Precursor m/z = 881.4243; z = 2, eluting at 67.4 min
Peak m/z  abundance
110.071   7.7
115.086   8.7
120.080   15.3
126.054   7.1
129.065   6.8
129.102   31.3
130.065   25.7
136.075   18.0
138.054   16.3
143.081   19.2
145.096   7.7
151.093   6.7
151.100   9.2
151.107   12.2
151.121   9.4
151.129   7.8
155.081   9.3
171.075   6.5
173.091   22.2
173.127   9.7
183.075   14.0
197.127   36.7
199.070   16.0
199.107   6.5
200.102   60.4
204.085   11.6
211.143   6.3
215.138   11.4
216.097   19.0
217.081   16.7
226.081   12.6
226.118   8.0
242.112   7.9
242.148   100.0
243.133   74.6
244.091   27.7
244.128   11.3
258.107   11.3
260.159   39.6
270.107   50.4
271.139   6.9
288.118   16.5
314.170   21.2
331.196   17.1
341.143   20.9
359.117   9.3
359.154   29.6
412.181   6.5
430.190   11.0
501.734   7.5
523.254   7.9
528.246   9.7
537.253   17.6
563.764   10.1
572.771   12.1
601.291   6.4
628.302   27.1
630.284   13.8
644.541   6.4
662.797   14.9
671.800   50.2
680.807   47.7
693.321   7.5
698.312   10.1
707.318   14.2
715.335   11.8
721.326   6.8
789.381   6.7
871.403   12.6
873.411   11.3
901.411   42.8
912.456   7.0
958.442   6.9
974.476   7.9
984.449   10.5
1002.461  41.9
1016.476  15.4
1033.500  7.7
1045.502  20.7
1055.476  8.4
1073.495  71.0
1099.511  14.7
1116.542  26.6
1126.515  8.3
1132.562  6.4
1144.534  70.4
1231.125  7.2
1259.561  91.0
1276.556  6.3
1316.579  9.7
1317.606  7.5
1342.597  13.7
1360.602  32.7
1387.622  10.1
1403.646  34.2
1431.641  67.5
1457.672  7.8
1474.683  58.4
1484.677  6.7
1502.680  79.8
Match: NEDLRSWTAADTAAQI (almost certain)
Modifications: none
Mass error: +0.6 ppm
Backbone bonds with an ion: 12 of 15
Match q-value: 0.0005
Annotated peaks:
115.09 → int. AA-CO
143.08 → int. AA
145.10 → int. TA-CO
155.08 → int. TA-H2O
173.09 → int. TA
199.07 → int. DT-H2O
200.10 → int. AQ
216.10 → a2
217.08 → int. DT
226.08 → b2-H2O
226.12 → int. TAA-H2O
242.15 → y2-H2O
243.13 → y2-NH3
244.09 → b2
244.13 → int. TAA
258.11 → int. AAD
260.16 → y2
270.11 → int. ADT-H2O
271.14 → int. AAQ
288.12 → int. ADT
314.17 → y3-NH3
331.20 → y3
359.12 → b3
359.15 → int. TAAD
501.73 → b8²⁺
528.25 → b9-H2O²⁺
537.25 → b9²⁺
563.76 → b10-H2O²⁺
572.77 → b10²⁺
628.30 → b5
630.28 → b11²⁺
671.80 → b12-H2O²⁺
680.81 → b12²⁺
698.31 → b6-NH3
707.32 → b13-H2O²⁺
715.34 → b6
873.41 → a7
901.41 → b7
984.45 → b8-H2O
1002.46 → b8
1045.50 → a9
1055.48 → b9-H2O
1073.50 → b9
1116.54 → a10
1126.52 → b10-H2O
1144.53 → b10
1259.56 → b11
1342.60 → b12-H2O
1360.60 → b12
1403.65 → a13
1431.64 → b13
1474.68 → a14
1484.68 → b14-H2O
1502.68 → b14

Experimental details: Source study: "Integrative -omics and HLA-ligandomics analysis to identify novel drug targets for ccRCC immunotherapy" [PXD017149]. The sample was sourced from Homo sapiens. Experimental condition: material: tumor tissue; clinical group: clear cell renal cell carcinoma; extract: HLA class II peptides (Tü39 and L243 immunoprecipitation). The peptides under study were measured in the absence of a protease digestion step. These are HCD spectra acquired on LTQ Orbitrap.